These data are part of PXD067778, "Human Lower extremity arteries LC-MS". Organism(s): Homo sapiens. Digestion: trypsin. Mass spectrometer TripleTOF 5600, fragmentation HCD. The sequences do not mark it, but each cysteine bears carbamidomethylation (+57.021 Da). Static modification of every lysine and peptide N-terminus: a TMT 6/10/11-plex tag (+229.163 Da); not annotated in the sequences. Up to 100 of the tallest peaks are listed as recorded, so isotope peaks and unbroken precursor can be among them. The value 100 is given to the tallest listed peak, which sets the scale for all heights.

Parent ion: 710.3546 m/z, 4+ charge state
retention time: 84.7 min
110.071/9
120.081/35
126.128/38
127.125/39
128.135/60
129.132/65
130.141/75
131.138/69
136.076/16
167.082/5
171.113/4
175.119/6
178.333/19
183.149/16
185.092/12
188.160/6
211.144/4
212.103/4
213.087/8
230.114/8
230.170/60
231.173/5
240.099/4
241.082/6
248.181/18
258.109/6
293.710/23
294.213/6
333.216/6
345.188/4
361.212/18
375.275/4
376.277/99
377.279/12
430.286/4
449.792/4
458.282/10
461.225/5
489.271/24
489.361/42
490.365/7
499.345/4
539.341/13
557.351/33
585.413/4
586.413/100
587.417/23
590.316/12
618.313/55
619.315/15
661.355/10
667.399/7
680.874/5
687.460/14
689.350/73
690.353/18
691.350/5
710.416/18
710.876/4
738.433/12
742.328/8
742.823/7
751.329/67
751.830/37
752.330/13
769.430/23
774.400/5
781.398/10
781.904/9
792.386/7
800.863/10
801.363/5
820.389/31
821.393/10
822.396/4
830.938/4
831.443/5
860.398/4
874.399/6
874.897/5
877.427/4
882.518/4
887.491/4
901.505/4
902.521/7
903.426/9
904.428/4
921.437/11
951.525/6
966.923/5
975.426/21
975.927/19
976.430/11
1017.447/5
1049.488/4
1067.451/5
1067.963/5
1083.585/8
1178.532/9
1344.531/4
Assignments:
mz,ion
376.277,y1 +K
489.361,y2 +I
586.413,y3 +P
293.710,y3^2
687.460,y4 +T
781.398,y12^2
830.938,y13^2 +V
361.212,b1 +M
489.271,b2 +Q
618.313,b3 +E
689.350,b4 +A
820.389,b5 +M
921.437,b6 +T
1049.488,b7 +Q
1178.532,b8 +E
903.426,b6-H2O
333.216,a1
590.316,a3
661.355,a4
183.149,internal PI-CO
211.144,internal PI
212.103,internal TQ-H2O
230.114,internal TQ
240.099,internal QE-H2O
258.109,internal QE
120.081,imm. F
230.170,whole tag
126.128,reporter
127.125,reporter
128.135,reporter
129.132,reporter
130.141,reporter
131.138,reporter
231.173,whole tag M+1
294.213,y3^2 M+1
377.279,y1 M+1
490.365,y2 M+1
587.417,y3 M+1
619.315,b3 M+1
690.353,b4 M+1
691.350,b4 M+2
781.904,y12^2 M+1
821.393,b5 M+1
822.396,b5 M+2
831.443,y13^2 M+1
904.428,b6-H2O M+1
Possible sequences: {"MQEAMTQEVSDVFSDTTTPIK with a sodium ion in place of a proton (+21.982 Da); the site is not settled": 0.90}
Protein match: Vinculin (VCL, P18206)
Organism: Homo sapiens